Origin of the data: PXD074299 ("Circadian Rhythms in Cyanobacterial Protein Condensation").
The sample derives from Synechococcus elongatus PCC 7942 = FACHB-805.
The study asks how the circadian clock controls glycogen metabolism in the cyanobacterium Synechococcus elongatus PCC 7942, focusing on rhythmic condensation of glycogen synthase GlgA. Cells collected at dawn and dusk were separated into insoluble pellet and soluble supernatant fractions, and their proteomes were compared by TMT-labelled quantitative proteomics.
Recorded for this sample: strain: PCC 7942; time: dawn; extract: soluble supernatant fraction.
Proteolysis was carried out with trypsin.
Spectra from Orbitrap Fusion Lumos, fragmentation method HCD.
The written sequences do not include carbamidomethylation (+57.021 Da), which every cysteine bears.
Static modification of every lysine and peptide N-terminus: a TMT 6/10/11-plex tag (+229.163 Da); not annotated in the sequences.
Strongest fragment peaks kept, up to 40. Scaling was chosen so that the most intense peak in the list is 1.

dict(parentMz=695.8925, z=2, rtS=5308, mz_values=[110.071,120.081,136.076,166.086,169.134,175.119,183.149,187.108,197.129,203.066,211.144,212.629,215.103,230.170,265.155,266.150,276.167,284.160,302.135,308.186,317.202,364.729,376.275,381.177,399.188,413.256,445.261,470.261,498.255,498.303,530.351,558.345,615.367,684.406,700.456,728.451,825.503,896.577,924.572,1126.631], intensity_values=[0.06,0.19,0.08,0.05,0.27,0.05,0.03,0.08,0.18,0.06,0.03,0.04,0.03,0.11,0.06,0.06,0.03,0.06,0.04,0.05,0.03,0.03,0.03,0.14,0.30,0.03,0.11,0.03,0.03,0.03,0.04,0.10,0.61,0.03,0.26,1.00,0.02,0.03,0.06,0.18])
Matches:
1) SQLGLPVSDVF	0.99
Modified residues: only the fixed ones; Error: -0.2 ppm; Backbone bonds with an ion: 9 of 10; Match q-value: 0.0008; Protein's organism: Synechococcus elongatus; Order taken from the database: S8-D9
Fragment matches: y1 (166.086), y2 (265.155), b1 (317.202), b2 (445.261), b3 (558.345), b4 (615.367), b5 (728.451), b6 (825.503), b7 (924.572), b9 (1126.631), a3 (530.351), a5 (700.456), a7 (896.577), int(PV-CO) (169.134), int(LP-CO) (183.149), int(VS) (187.108), int(PV) (197.129), int(SD) (203.066), int(LP) (211.144), int(DV) (215.103), int(PVS-H2O) (266.150), int(PVS) (284.160), int(VSD) (302.135), int(PVSD) (399.188), int(PVSDV) (498.255), Imm-F (120.081), whole tag (230.170)